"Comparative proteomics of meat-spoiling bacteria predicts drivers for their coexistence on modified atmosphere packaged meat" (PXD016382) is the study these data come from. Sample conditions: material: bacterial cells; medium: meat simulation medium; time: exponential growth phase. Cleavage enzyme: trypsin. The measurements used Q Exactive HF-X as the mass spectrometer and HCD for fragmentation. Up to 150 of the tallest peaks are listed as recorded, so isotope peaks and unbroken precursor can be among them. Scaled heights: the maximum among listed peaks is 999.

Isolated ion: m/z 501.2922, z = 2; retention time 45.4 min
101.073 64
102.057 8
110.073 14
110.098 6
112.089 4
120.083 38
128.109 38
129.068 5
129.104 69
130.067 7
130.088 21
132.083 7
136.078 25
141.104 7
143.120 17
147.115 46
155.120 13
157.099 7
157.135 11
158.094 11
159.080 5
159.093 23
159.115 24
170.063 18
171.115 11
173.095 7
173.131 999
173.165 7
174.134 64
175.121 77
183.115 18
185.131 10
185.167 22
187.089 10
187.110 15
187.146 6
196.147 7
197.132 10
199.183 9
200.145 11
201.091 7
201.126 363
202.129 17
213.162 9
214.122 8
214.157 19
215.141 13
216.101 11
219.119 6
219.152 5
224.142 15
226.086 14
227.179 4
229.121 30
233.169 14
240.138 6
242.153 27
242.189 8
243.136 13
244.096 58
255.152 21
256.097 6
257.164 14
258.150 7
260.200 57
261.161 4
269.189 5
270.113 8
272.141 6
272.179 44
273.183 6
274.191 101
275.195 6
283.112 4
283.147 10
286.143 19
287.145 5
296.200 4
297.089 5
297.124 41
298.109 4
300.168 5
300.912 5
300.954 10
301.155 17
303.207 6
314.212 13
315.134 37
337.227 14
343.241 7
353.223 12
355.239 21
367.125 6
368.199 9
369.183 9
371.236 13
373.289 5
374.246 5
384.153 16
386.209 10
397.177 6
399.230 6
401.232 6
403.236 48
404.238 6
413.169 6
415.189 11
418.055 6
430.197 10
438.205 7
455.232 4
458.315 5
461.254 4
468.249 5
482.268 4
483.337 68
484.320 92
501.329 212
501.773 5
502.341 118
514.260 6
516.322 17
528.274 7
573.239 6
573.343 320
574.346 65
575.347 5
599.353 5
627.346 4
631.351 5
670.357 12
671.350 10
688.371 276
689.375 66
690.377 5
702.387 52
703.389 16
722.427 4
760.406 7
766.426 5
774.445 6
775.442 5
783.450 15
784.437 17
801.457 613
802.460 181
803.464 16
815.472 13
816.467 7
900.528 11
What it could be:
#1 TVLDGIEVR | almost certain
Mods: none
Formula: C43H76N12O15
Share of listed intensity explained: 66%
Bonds covered: 8 of 8
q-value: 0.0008
Precursor neutral mass: 1000.570 Da
Peak annotations: imm. E 102.057, imm. R-NH3 112.089, internal GI-CO 143.120, y1-NH3 158.094, internal GI 171.115, a2 173.131, a2 13C 174.134, y1 175.121, b2-H2O 183.115, internal VL-CO 185.167, b2 201.126, b2 13C 202.129, internal VL 213.162, internal IE-CO 215.141, internal LD 229.121, internal IE 243.136, y2-NH3 257.164, y2 274.191, y2 13C 275.195, internal LDG 286.143, internal LDG 13C 287.145, b3-H2O 296.200, b3 314.212, y3-NH3 386.209, internal LDGI 399.230, y7^2 401.232, y3 403.236, y3 13C 404.238, internal DGIE 415.189, b5-H2O 468.249, y4 516.322, y5 573.343, y5 13C 574.346, y5 13C2 575.347, b6 599.353, y6-H2O 670.357, y6-NH3 671.350, y6 688.371, y6 13C 689.375, y6 13C2 690.377, y7-H2O 783.450, y7-NH3 784.437, y7 801.457, y7 13C 802.460, y7 13C2 803.464, y8 900.528